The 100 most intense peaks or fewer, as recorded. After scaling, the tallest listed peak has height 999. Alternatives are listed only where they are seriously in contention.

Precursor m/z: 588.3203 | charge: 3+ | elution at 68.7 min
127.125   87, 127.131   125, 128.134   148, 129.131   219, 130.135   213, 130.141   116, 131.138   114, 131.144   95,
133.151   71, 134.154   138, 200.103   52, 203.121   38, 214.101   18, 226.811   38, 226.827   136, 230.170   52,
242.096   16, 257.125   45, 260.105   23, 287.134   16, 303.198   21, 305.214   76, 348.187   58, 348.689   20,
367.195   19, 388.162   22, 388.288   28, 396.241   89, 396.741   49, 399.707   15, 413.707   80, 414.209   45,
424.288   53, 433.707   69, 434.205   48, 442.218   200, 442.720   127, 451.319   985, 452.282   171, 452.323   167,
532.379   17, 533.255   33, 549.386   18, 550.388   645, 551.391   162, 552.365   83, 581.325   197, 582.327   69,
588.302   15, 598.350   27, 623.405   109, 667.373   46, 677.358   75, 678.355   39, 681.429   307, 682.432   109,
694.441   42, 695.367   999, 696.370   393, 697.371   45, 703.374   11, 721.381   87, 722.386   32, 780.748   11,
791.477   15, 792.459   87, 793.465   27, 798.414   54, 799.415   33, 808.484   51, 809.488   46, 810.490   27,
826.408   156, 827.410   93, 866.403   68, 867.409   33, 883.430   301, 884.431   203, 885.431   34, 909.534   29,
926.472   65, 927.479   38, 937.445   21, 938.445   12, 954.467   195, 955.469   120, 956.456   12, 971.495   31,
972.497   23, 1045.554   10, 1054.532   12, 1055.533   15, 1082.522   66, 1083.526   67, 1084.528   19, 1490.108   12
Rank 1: [+304.2071]-FENMGAQMVK[+304.2071] (prob. 99%)
Formula: C65[13C]14H129N15[15N]4O21S2
Calculated monoisotopic mass: 1761.9403 Da
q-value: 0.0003
Organism: Bdellovibrio bacteriovorus
Precursor neutral mass: 1761.939 Da
Assigned peaks: 127.125 reporter ion | 127.131 reporter ion | 128.134 reporter ion | 129.131 reporter ion | 130.135 reporter ion | 130.141 reporter ion | 131.138 reporter ion | 131.144 reporter ion | 133.151 reporter ion | 134.154 reporter ion | 200.103 int. AQ | 257.125 int. GAQ | 260.105 int. QM | 305.214 intact tag | 388.162 int. MGAQ | 424.288 a1 | 451.319 y1 | 452.282 b1 | 452.323 y1 iso1 | 532.379 y2-H2O | 550.388 y2 | 551.391 y2 iso1 | 581.325 b2 | 582.327 b2 iso1 | 667.373 a3 | 677.358 b3-H2O | 678.355 b3-H2O iso1 | 681.429 y3 | 682.432 y3 iso1 | 695.367 b3 | 696.370 b3 iso1 | 697.371 b3 iso2 | 791.477 y4-H2O | 792.459 y4-NH3 | 793.465 y4-NH3 iso1 | 798.414 a4 | 799.415 a4 iso1 | 826.408 b4 | 827.410 b4 iso1 | 866.403 b5-NH3 | 867.409 b5-NH3 iso1 | 883.430 b5 | 884.431 b5 iso1 | 885.431 b5 iso2 | 926.472 a6 | 927.479 a6 iso1 | 937.445 b6-NH3 | 938.445 b6-NH3 iso1 | 954.467 b6 | 955.469 b6 iso1 | 1054.532 a7 | 1055.533 a7 iso1 | 1082.522 b7 | 1083.526 b7 iso1 | 1084.528 b7 iso2

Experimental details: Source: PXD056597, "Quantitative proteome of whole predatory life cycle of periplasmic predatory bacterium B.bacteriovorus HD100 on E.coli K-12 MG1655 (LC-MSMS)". organism=Bdellovibrio bacteriovorus HD100. The sample: strain: HD100 and K-12 MG1655; material: cell pellet; genotype: wild type; medium: Ca/HEPES buffer. Protein digestion was performed with trypsin. The mass spectrometer used for acquisition was Orbitrap Fusion Lumos.